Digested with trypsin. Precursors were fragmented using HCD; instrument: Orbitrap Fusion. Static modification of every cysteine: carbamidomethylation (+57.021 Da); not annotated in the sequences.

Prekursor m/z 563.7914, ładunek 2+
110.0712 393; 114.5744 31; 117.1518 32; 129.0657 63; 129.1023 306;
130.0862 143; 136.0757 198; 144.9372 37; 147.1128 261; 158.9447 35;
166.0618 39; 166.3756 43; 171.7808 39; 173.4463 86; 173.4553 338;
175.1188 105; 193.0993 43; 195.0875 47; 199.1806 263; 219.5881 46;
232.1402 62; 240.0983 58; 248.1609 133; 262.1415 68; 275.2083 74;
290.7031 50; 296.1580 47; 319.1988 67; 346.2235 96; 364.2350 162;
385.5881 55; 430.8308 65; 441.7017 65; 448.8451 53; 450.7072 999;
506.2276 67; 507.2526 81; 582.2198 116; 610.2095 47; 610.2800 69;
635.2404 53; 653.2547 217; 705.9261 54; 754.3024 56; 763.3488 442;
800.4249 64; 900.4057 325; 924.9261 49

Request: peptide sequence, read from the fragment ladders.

The neutral mass is 1125.568 Da for the 2+ precursor at m/z 563.7914.

y-ion ladder, read starting at the C-terminus, from H2O plus a proton (19.018):
y1 147.1128: +128.0950 = K
y2 248.1609: +101.0481 = T
y3 319.1988: +71.0379 = A
y 763.3488: +444.1500 = a gap (residues unknown)
y 900.4057: +137.0569 = H
What is left from the last y ion to MH+: 226.17 = tentatively L/I + L/I

That gives <gap 226.17>H<gap 444.1500>ATK; these steps do not settle the rest.

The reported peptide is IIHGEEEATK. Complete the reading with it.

The gap of 226.17 is II, calculated 226.168.
The gap of 444.1500 is GEEE, calculated 444.149.
Calculated mass 1125.567 Da; observed 1125.568 Da.

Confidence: almost certain
Annotated peaks: 110.0712 = H immonium; 129.1023 = y(1)-H2O; 130.0862 = y(1)-NH3; 147.1128 = y(1); 195.0875 = HG internal; 199.1806 = a(2); 248.1609 = y(2); 319.1988 = y(3); 346.2235 = b(3)-H2O; 364.2350 = b(3); 441.7017 = y(8)-H2O(2+); 450.7072 = y(8)(2+); 507.2526 = y(9)(2+); 763.3488 = y(7); 900.4057 = y(8)